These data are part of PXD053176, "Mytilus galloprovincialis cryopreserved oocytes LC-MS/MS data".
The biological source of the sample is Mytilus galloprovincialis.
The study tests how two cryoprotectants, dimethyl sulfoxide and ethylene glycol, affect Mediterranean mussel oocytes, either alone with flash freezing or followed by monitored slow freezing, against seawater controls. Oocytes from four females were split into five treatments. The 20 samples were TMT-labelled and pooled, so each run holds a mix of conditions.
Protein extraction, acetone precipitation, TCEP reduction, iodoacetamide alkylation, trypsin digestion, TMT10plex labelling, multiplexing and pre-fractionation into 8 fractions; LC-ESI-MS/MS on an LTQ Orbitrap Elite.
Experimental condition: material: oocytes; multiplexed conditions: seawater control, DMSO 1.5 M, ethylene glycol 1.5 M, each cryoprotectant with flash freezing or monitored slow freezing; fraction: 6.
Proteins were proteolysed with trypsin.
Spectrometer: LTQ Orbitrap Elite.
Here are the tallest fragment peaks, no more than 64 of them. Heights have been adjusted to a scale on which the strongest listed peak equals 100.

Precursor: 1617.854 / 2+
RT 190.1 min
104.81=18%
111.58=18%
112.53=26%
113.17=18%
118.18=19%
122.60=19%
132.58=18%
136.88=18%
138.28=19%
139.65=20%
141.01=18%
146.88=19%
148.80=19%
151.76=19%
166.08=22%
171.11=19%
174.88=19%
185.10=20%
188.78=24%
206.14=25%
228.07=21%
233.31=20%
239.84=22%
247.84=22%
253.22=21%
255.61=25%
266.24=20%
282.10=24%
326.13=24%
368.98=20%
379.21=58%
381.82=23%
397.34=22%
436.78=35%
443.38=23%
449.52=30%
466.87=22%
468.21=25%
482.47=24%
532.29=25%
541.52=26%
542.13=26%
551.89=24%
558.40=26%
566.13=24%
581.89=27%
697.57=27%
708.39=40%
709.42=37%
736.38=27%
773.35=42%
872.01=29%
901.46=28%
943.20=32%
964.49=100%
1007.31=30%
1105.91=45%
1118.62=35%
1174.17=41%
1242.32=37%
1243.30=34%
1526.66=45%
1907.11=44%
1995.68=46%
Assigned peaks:
379.21: y(3) +FGR
532.29: b(3) +[TMT6plex]-SSQ
736.38: b(5) +GF
964.49: b(7) +LD
708.39: a(5)
Peptide call: [TMT6plex]-SSQGFLDIQGQPPTVVVTLPNYAVDFGR (prob. 0.60)
Observed mass: 3233.693 Da